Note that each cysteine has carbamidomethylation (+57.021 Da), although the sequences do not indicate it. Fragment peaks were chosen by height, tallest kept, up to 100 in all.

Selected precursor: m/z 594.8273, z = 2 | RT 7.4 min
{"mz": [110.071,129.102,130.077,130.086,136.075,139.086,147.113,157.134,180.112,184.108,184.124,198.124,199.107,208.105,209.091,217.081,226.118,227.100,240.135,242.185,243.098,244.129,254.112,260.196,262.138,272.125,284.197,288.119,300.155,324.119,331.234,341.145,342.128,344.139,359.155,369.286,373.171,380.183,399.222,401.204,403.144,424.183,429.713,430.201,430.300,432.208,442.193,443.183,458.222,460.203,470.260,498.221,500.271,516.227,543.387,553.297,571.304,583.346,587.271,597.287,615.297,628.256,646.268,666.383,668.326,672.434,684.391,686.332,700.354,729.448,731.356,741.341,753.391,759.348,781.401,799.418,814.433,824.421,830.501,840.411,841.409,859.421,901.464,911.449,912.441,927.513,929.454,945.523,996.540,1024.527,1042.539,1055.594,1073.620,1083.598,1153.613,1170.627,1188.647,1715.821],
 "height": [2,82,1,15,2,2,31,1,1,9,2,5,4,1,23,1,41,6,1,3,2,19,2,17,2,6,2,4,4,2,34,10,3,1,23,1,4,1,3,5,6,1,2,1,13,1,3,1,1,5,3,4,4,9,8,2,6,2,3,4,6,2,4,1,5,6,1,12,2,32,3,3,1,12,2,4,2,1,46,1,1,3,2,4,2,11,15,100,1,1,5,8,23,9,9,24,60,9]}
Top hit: DKDTGELVALK
Confidence: 0.99
Elemental formula: C51H89N13O19 | Theoretical neutral mass: 1187.6398 Da | Explained intensity: 75% | Measured neutral mass: 1187.640 Da | Stretches of unproven order: none
Ion assignments: {"y1": 147.113, "y2": 260.196, "y3": 331.234, "y4": 430.300, "y5": 543.387, "y6": 672.434, "y7": 729.448, "y8": 830.501, "y9": 945.523, "y10": 1073.620, "b2": 244.129, "b3": 359.155, "b4": 460.203, "b6": 646.268, "b7": 759.348, "b7++": 380.183, "b8++": 429.713, "b9": 929.454, "b10": 1042.539, "y1-H2O": 129.102, "y1-NH3": 130.086, "y2-H2O": 242.185, "y9-H2O": 927.513, "b2-H2O": 226.118, "b2-NH3": 227.100, "b3-H2O": 341.145, "b3-NH3": 342.128, "b4-H2O": 442.193, "b6-H2O": 628.256, "b7-H2O": 741.341, "b8-H2O": 840.411, "b9-H2O": 911.449, "b10-H2O": 1024.527, "a4": 432.208, "a7": 731.356, "a9": 901.464, "precursor": 1188.647, "int. DT": 217.081, "int. LVA": 284.197, "int. TGE": 288.119, "int. GEL": 300.155, "int. GELV": 399.222, "int. TGEL": 401.204, "int. DTGE": 403.144}

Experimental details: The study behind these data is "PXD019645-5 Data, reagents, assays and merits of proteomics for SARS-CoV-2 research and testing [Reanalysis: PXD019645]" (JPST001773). The digest was prepared with trypsin. Recorded on Orbitrap Fusion Lumos.